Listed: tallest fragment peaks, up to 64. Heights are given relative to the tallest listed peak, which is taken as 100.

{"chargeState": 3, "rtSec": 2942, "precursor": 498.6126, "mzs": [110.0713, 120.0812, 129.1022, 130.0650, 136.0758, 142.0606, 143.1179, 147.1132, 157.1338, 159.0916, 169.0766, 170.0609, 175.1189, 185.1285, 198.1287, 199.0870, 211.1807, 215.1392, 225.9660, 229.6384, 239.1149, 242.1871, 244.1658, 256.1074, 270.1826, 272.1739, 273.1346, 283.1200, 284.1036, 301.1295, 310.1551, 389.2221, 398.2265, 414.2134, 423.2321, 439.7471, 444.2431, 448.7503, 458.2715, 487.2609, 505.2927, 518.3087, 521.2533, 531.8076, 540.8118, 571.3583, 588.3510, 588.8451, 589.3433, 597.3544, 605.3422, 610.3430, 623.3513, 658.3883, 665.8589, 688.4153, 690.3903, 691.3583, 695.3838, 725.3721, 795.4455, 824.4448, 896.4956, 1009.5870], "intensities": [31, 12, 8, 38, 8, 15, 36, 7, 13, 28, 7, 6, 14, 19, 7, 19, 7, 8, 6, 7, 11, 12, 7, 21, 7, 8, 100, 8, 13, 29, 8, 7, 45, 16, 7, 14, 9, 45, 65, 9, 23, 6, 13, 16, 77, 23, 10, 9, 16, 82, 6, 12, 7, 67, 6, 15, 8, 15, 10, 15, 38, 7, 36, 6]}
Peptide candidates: {"NWLAITHSLPVSR": 0.99}
Elemental formula: C68H108N20O18
Calculated mass: 1492.8150 Da
Intensity explained: 69%
Bond coverage: 10 of 12
Explained peaks:
| m/z | ion |
|---|---|
| 273.1346 | a2 |
| 597.3544 | y11^2 |
| 540.8118 | y10^2 |
| 658.3883 | y6 |
| 458.2715 | y4 |
| 448.7503 | y8^2 |
| 398.2265 | y7^2 |
| 795.4455 | y7 |
| 896.4956 | y8 |
| 110.0713 | imm. H |
| 301.1295 | b2 |
| 159.0916 | imm. W |
| 571.3583 | y5 |
| 505.2927 | y9^2 |
| 185.1285 | int(LA) |
| 414.2134 | b3 |
| 531.8076 | y10-H2O^2 |
| 175.1189 | y1 |
| 439.7471 | y8-H2O^2 |
| 284.1036 | b2-NH3 |
| 157.1338 | int(LA-CO) |
| 239.1149 | int(TH) |
| 588.3510 | y11-H2O^2 |
| 588.8451 | y11-NH3^2 |
| 690.3903 | y12^2 |
| 215.1392 | int(IT) |
| 283.1200 | b2-H2O |
| 389.2221 | y7-H2O^2 |
| 229.6384 | y4^2 |
| 423.2321 | int(AITH) |
| 1009.5870 | y9 |

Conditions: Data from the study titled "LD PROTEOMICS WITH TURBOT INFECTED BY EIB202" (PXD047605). Taxonomy: Scophthalmus maximus. Experimental condition: material: liver lipid droplets; time: 48 hours post-injection; treatment: PBS injection (control). enzyme=trypsin. Data were collected with HCD fragmentation on Q Exactive HF.